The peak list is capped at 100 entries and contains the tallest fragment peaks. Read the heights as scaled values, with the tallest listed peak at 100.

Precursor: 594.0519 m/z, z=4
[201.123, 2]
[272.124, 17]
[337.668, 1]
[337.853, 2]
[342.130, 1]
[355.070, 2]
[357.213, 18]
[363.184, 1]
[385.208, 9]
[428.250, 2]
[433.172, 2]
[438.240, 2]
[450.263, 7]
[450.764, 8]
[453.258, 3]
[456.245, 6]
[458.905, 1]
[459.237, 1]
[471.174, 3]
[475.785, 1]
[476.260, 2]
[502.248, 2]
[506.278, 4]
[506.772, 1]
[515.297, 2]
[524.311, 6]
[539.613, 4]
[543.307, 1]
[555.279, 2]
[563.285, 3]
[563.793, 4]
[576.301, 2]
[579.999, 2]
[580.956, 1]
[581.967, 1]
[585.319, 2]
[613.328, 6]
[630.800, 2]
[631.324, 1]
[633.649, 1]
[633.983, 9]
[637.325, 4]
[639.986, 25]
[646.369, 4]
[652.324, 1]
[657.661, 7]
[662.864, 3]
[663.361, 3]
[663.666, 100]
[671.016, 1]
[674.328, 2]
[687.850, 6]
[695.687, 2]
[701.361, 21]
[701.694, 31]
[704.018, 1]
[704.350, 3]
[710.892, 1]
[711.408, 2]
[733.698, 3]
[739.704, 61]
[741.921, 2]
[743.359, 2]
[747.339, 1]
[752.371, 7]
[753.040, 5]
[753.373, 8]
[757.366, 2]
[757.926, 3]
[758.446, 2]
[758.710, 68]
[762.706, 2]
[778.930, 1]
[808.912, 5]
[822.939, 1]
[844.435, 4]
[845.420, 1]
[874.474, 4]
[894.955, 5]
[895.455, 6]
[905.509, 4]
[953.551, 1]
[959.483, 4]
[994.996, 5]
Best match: VGDIAETAIQ[Deamidated]TFN[Deamidated]GNKVHLGMR
Match probability: 85%
Close rivals: VGDIAETAIQ[Deamidated]TFNGN[Deamidated]KVHLGMR (15%)
Too few site-determining ions to place the modification firmly.
Theoretical neutral mass: 2372.1794 Da
Mass error: -0.4 ppm
Backbone bonds with an ion: 17 of 21
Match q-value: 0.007
Measured neutral mass: 2372.178 Da
Ion assignments (first sequence): y3+ at 363.18, y4+ at 476.26, y5+ at 613.33, y9++ at 506.28, y9+++ at 337.85, y10++ at 563.79, y11++ at 637.33, y12++ at 687.85, y12+++ at 458.91, y13++ at 752.37, y14++ at 808.91, y14+++ at 539.61, y15++ at 844.44, y15+++ at 563.29, y16++ at 894.96, y17++ at 959.48, y17+++ at 639.99, y18++ at 995.00, y18+++ at 663.67, y19+++ at 701.36, y20+++ at 739.70, y21+++ at 758.71, b3+ at 272.12, b4+ at 385.21, b5+ at 456.25, b8+ at 757.37, b19+++ at 671.02, b21+++ at 733.70, y4-NH3+ at 459.24, y10-NH3++ at 555.28, y13-H2O++ at 743.36, b5-H2O+ at 438.24, a4+ at 357.21, a5+ at 428.25, y19+++ isotope at 701.69, y16++ isotope at 895.46

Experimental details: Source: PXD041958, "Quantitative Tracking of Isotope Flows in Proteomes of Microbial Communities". The proteins underwent trypsin digestion. Spectra were acquired by CID fragmentation; the instrument was LTQ Orbitrap Velos.